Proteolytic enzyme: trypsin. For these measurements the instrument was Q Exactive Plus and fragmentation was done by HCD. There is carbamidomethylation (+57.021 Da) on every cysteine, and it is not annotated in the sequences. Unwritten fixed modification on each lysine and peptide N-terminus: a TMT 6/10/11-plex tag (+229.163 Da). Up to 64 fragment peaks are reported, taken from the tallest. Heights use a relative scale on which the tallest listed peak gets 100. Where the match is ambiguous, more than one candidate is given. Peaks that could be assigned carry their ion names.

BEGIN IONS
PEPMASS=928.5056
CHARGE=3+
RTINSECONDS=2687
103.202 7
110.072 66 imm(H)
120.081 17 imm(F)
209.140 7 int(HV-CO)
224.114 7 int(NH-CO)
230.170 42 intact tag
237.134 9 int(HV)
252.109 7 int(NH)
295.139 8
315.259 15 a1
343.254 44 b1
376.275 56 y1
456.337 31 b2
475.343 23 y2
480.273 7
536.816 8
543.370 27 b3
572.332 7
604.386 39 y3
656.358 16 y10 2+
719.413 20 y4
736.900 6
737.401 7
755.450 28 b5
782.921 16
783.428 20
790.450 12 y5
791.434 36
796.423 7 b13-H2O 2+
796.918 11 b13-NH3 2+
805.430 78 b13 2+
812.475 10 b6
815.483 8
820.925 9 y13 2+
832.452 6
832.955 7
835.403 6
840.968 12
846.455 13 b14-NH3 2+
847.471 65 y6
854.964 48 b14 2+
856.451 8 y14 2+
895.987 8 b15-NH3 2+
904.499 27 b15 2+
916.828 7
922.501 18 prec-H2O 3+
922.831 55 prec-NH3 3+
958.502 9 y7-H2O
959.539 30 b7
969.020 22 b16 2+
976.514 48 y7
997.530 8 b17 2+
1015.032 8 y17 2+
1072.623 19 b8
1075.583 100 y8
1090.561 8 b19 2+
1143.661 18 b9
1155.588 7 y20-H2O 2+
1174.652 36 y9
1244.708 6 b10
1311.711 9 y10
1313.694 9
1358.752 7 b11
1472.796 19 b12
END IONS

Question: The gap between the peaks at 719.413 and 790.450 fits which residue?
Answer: The peaks are 71.037 apart, matching alanine (A) with residue mass 71.037.

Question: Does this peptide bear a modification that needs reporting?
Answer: No modification to report.

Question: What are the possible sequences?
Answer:
* IISPDGFIATNNHVVEGADEVK	0.99

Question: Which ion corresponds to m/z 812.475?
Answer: m/z 812.475 is due to b6, that is, the first 6 residues (IISPDG), charge 1+.

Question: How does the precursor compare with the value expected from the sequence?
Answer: Theory gives m/z 928.5042; the error is then +1.5 ppm.